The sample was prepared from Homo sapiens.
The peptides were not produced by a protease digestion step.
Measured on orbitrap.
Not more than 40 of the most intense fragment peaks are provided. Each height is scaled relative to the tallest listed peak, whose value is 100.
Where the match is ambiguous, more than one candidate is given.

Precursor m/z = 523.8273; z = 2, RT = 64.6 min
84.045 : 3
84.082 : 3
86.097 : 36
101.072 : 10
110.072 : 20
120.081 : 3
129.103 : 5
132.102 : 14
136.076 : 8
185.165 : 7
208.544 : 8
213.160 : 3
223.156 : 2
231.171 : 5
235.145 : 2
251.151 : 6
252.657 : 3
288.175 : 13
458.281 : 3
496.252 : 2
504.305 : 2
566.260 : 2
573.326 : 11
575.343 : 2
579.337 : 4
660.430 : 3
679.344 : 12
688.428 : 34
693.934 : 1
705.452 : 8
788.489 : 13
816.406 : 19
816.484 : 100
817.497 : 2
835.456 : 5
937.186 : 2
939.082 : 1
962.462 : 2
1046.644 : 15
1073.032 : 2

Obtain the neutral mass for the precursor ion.
The value is 1045.640 Da, the product of (m/z − 1.00728) and 2.

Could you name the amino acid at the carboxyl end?
L/I, that is, leucine or isoleucine.

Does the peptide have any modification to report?
No modification to report.

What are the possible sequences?
1. RPLHALQVL 99%

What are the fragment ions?
132.102,y1
231.171,y2
504.305,b4
252.657,b4++
575.343,b5
288.175,b5++
688.428,b6
816.484,b7
458.281,b8++
213.160,y2-H2O
660.430,a6
788.489,a7
1046.644,p
223.156,internal LH-CO
251.151,internal LH
84.045,immonium Q-NH3
86.097,immonium L/I
101.072,immonium Q
110.072,immonium H

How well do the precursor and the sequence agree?
Against the calculated m/z of 523.8271, the error is +0.4 ppm.